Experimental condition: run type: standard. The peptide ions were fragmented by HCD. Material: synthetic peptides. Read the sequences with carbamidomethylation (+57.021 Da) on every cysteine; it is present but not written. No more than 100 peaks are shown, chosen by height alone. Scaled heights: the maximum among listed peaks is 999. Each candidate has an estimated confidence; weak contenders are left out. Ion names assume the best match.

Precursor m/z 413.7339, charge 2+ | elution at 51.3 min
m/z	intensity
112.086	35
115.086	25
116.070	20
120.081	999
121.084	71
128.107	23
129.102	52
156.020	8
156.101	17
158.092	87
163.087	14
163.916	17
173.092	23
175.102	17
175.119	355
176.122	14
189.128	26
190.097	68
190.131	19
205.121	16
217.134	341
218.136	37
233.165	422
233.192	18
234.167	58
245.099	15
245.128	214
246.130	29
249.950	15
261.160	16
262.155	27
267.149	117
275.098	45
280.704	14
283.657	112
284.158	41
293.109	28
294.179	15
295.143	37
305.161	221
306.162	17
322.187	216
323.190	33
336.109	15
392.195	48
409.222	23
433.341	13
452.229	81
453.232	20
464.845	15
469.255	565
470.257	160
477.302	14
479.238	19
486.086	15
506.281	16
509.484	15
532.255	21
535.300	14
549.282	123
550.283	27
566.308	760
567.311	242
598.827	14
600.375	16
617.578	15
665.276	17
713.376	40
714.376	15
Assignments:
ion	m/z
y1	175.119
y2	322.187
y3	469.255
y4	566.308
y4^2	283.657
y5	713.376
b2	261.160
y1-17	158.092
y2-17	305.161
y3-17	452.229
y4-17	549.282
a2	233.165
int. FP-28	217.134
int. FP	245.128
int. FF-28	267.149
int. FF	295.143
int. FPF	392.195
R-17 immonium	112.086
F immonium	120.081
F immonium iso1	121.084
y1 iso1	176.122
int. FP-28 iso1	218.136
a2 iso1	234.167
int. FP iso1	246.130
y4^2 iso1	284.158
y2-17 iso1	306.162
y2 iso1	323.190
y3-17 iso1	453.232
y3 iso1	470.257
y4-17 iso1	550.283
y4 iso1	567.311
y5 iso1	714.376
Plausible peptides:
1. LFPFFR (98%)
Modified residues: none
Molecular formula: C44H59N9O7
Mass error: -0.6 ppm
Observed mass: 825.453 Da
Residues the ladder does not order: none